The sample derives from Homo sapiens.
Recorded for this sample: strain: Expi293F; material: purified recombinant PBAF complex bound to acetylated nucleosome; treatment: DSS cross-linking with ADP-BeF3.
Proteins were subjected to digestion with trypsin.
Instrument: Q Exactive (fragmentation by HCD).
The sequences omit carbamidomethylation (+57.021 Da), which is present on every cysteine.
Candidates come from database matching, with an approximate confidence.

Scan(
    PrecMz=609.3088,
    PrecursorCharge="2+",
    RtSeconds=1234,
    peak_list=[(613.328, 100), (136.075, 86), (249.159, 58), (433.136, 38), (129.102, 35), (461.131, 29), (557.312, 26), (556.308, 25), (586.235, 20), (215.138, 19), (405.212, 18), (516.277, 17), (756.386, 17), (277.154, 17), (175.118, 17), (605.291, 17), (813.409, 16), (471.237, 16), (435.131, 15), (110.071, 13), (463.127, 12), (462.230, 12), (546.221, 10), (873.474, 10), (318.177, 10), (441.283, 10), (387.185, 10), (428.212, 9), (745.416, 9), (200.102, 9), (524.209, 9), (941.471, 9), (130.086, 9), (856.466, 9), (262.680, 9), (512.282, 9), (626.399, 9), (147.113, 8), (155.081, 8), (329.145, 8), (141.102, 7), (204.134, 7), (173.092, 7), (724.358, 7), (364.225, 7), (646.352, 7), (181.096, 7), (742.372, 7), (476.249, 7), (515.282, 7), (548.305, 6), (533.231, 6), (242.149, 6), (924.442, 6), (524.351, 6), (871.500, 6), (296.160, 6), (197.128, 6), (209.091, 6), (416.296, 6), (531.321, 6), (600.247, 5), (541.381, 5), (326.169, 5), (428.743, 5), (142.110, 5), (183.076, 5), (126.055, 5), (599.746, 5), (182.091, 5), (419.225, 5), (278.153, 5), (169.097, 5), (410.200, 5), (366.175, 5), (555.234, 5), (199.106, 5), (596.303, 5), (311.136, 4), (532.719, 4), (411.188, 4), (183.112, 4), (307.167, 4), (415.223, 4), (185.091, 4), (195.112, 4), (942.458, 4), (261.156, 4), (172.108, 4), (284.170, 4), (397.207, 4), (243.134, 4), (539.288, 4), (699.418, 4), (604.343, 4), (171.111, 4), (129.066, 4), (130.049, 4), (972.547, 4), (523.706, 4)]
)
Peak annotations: no ion series assigned
Proposed peptides: unassigned